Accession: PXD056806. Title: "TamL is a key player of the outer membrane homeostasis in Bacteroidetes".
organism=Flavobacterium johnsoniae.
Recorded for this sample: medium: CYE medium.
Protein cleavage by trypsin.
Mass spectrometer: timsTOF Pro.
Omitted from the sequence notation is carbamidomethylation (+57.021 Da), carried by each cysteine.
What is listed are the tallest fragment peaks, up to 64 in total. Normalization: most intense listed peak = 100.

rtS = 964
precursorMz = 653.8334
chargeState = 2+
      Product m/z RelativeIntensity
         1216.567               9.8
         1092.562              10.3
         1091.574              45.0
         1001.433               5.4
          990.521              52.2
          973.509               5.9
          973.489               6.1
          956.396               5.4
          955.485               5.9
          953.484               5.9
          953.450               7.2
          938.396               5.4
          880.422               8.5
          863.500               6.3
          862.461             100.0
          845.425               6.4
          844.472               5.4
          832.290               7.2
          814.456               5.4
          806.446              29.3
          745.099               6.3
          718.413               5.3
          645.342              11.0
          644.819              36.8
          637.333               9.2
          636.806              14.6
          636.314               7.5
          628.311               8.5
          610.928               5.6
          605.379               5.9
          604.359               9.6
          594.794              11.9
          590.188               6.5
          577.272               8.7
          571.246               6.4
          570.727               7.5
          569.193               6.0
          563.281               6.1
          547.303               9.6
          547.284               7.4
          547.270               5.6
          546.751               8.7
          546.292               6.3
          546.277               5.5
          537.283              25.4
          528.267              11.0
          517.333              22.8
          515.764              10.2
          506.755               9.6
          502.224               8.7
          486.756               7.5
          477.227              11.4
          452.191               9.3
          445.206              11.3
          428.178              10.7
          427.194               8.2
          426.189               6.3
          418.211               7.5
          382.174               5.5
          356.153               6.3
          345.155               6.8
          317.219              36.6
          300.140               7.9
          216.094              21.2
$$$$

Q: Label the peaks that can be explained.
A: b2 at 216.09, y3 at 317.22, b4-H2O at 427.19, b4-NH3 at 428.18, b4 at 445.21, y10-H2O²⁺ at 486.76, b5 at 502.22, y5 at 517.33, y11-H2O²⁺ at 537.28, y11²⁺ at 546.29, b6-H2O at 571.25, y12-NH3²⁺ at 594.79, y6 at 604.36, precursor-H2O²⁺ at 644.82, y7 at 718.41, y9-NH3 at 845.43, y9 at 862.46, y10-NH3 at 973.49, y10 at 990.52, y11 at 1091.57

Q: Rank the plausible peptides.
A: TNTQGSNSSIGLK (prob. 99%)

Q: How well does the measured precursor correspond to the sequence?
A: The m/z calculates to 653.8335, so the error is -0.2 ppm.

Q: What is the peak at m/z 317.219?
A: m/z 317.219 is labelled y3, which refers to the last 3 residues (GLK), charge 1+.